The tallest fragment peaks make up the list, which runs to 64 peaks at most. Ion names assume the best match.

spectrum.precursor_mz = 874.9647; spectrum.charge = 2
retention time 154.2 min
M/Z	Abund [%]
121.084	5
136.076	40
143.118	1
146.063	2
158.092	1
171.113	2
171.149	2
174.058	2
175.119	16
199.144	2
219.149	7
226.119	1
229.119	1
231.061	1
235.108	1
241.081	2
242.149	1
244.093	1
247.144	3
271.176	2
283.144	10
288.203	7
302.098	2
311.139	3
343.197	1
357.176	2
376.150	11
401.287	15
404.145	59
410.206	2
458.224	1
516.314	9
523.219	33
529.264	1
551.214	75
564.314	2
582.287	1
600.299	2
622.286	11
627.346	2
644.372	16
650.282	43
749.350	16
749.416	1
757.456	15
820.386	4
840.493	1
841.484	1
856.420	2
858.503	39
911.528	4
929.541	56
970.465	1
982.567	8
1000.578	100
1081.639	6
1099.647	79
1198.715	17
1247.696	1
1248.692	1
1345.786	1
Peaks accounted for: 136.076 is immonium Y | 143.118 is int(VA-CO) | 158.092 is y1-NH3+ | 171.113 is int(VA) | 171.149 is int(VV-CO) | 175.119 is y1+ | 199.144 is int(VV) | 219.149 is int(FV-CO) | 229.119 is int(DI) | 241.081 is b2+ | 242.149 is int(LQ) | 244.093 is int(QD) | 247.144 is int(FV) | 271.176 is y2-NH3+ | 283.144 is int(YF-CO) | 288.203 is y2+ | 311.139 is int(YF) | 343.197 is int(TLQ) | 357.176 is int(LQD) | 376.150 is a3+ | 401.287 is y3+ | 404.145 is b3+ | 410.206 is int(YFV) | 458.224 is int(TLQD) | 516.314 is y4+ | 523.219 is a4+ | 551.214 is b4+ | 622.286 is a5+ | 627.346 is y5-NH3+ | 644.372 is y5+ | 650.282 is b5+ | 749.350 is b6+ | 757.456 is y6+ | 820.386 is b7+ | 840.493 is y7-H2O+ | 841.484 is y7-NH3+ | 858.503 is y7+ | 911.528 is y8-H2O+ | 929.541 is y8+ | 982.567 is y9-H2O+ | 1000.578 is y9+ | 1081.639 is y10-H2O+ | 1099.647 is y10+ | 1198.715 is y11+ | 1345.786 is y12+
Peptide candidates:
* (-17.03)-QEYFVVAATLQDIIR | near certain, 99%
PTMs: cyclisation to pyroglutamate on the N-terminus | Cleavages seen: 13 of 14 | Neutral mass: 1747.915 Da | Residues whose order the peaks leave open: Q1-E2

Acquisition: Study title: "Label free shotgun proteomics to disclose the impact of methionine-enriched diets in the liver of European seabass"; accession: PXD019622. Sample organism: Dicentrarchus labrax. Sample conditions: material: liver; time: 85 days of feeding. Proteolytic enzyme: trypsin. Instrument = Q Exactive.